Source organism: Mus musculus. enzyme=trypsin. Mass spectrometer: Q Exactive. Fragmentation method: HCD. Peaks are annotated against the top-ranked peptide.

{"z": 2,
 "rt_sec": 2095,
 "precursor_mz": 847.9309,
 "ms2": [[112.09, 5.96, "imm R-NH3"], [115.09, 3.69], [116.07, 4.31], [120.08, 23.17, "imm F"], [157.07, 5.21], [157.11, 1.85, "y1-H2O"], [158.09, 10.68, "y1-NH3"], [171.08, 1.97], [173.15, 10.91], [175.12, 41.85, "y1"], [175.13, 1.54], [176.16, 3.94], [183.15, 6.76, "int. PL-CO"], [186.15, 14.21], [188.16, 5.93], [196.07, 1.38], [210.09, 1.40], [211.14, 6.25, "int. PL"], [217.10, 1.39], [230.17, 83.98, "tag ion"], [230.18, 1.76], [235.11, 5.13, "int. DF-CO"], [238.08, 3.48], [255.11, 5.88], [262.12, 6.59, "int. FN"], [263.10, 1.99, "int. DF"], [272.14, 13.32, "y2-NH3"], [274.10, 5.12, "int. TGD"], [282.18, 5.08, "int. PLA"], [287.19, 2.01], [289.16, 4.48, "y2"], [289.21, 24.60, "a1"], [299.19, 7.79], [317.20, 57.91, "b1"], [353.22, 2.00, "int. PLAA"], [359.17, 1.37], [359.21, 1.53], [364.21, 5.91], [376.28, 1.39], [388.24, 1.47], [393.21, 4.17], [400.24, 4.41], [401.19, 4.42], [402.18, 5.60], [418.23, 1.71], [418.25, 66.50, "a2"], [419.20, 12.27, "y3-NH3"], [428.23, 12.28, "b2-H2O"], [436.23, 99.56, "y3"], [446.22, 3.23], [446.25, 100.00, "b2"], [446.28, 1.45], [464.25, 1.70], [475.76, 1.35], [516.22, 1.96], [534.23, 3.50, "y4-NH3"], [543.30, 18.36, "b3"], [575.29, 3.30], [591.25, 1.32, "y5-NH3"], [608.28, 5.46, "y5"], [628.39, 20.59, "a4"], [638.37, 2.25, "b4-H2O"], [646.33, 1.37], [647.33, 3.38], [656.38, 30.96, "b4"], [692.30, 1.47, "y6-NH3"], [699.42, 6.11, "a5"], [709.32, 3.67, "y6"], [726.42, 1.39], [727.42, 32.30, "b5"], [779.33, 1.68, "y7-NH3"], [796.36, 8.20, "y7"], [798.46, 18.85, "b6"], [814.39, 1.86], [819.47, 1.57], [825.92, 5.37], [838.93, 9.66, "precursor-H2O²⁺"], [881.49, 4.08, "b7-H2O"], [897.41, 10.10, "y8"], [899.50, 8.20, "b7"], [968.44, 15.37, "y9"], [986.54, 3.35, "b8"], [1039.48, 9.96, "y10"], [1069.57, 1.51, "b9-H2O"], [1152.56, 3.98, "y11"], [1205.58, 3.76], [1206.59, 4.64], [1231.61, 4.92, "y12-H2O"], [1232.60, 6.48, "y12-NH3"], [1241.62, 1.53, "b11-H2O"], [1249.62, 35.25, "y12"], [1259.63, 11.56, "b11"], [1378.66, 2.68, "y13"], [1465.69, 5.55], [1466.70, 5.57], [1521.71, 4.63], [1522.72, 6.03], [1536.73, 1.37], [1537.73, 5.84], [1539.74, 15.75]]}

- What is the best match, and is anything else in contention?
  {"[TMT6plex]-SEPLAATSTGDFNR": "very strong, 99%"}

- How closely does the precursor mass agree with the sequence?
  The calculated value is m/z 847.9310, and the resulting error is -0.1 ppm.

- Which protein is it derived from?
  Thrombospondin-4 (Thbs4, Q9Z1T2), residues 210 to 223.

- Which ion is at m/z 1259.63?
  mz=1259.63; ion=b11; description=the first 11 residues (SEPLAATSTGD), charge 1+

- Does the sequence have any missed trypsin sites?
  Zero missed sites.